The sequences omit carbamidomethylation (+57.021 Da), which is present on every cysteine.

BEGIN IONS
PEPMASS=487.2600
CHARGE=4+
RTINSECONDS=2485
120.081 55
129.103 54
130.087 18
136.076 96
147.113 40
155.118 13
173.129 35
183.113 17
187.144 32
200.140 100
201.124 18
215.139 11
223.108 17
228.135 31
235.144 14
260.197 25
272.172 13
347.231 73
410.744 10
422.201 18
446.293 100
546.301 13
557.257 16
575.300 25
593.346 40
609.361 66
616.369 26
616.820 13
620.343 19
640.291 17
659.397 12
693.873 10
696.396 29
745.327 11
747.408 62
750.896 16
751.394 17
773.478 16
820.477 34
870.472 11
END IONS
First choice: KAFVFPKESDTSYVSLK, 0.90
Mods: none | Chemical formula: C91H140N20O27 | Precursor mass error: -4.5 ppm | Intensity explained: 67% | Protein match: C-reactive protein (CRP, P02741) | Species: Homo sapiens | Residues the ladder does not order: K1-A2, F3-F5, P6-D10
Assignments: 147.113 is y1, 260.197 is y2, 347.231 is y3, 446.293 is y4, 609.361 is y5, 696.396 is y6, 200.140 is b2, 593.346 is b5, 575.300 is b10 2+, 129.103 is y1-H2O, 130.087 is y1-NH3, 215.139 is y4-NH3 2+, 183.113 is b2-NH3, 616.820 is b11-H2O 2+, 173.129 is int. SL-CO, 201.124 is int. SL, 557.257 is int. PKESD, 120.081 is imm. F, 136.076 is imm. Y

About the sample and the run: Sample from Homo sapiens. Protein cleavage by trypsin. Fragmentation was carried out by HCD.